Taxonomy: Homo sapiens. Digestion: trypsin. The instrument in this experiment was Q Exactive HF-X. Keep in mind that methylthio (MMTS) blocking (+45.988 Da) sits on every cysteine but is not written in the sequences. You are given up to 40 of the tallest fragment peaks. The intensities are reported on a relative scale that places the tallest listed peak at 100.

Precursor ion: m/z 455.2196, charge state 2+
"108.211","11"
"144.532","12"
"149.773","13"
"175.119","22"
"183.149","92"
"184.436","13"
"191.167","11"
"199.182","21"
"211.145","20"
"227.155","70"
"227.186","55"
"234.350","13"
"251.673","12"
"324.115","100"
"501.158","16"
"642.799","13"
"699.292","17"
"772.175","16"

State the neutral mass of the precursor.
908.425 Da, calculated as (m/z − 1.00728) × 2.

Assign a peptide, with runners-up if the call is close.
PIIFDCR
P(correct): 0.90

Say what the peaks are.
175.119 y1, 183.149 a2, 211.145 b2, 324.115 y2, 699.292 y5

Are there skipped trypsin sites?
Zero missed sites.

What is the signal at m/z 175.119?
The peak at m/z 175.119 is the ion y1, which here means the last residue (R), charge 1+.